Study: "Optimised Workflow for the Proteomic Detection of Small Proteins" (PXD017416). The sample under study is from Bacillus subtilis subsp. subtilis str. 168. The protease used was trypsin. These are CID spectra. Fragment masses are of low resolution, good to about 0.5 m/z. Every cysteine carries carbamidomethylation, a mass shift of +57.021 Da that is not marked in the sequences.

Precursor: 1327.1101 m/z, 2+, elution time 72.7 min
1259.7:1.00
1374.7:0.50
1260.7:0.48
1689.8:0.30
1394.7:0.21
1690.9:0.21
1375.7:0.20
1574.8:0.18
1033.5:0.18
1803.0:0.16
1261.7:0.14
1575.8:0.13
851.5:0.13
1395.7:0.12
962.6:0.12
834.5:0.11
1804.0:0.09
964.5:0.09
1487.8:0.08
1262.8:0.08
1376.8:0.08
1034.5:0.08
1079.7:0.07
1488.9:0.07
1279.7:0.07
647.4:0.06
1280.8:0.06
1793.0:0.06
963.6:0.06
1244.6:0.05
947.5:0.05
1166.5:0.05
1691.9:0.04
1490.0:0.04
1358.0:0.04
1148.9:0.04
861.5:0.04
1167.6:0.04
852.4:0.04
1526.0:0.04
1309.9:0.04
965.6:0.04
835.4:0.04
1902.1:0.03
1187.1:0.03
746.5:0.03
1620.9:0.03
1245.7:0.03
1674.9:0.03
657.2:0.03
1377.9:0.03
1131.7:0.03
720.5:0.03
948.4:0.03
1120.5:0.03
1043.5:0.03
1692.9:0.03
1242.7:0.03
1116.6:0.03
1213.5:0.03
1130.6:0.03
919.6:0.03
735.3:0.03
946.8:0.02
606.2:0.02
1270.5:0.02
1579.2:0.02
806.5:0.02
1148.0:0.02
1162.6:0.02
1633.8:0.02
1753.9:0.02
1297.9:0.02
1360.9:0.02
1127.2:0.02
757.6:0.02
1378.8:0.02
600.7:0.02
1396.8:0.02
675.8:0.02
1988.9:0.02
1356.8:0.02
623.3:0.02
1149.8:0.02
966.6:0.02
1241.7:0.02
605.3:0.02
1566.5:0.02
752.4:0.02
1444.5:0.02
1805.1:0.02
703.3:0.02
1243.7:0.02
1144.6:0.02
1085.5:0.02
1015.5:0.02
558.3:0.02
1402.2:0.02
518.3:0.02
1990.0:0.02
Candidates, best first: {"LDMFMNVIDSLDPEATDVEDIDR": 0.99}
Elemental formula: C112H177N27O43S2; Theoretical neutral mass: 2652.1935 Da; Precursor error: +4.6 ppm; Share of listed intensity explained: 78%; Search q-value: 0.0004; Source protein: Uncharacterized protein YfjT (yfjT, O35041); Location: 19-41; Measured neutral mass: 2652.206 Da; Stretches of unproven order: L1-N6, D20-R23
Assigned peaks: y11 (1259.7) | y12 (1374.7) | y11 iso1 (1260.7) | y15 (1689.8) | b12 (1394.7) | y15 iso1 (1690.9) | y12 iso1 (1375.7) | y14 (1574.8) | y9 (1033.5) | y16 (1803.0) | y14 iso1 (1575.8) | b7 (851.5) | b12 iso1 (1395.7) | y8 (962.6) | b7-17 (834.5) | y16 iso1 (1804.0) | b8 (964.5) | y13 (1487.8) | y9 iso1 (1034.5) | b9 (1079.7) | y13 iso1 (1488.9) | b11 (1279.7) | y5 (647.4) | b11 iso1 (1280.8) | b16 (1793.0) | y8 iso1 (963.6) | b8-17 (947.5) | b10 (1166.5) | b15 (1691.9) | y7 (861.5) | b10 iso1 (1167.6) | b7 iso1 (852.4) | b8 iso1 (965.6) | b7-17 iso1 (835.4) | y17 (1902.1) | y6 (746.5) | b14 (1620.9) | b8-17 iso1 (948.4) | b15 iso1 (1692.9) | y11-17 (1242.7) | b6-17 (735.3) | y10 (1162.6) | y11-18 (1241.7) | b6 (752.4) | y11-17 iso1 (1243.7) | y10-18 (1144.6) | y4 (518.3)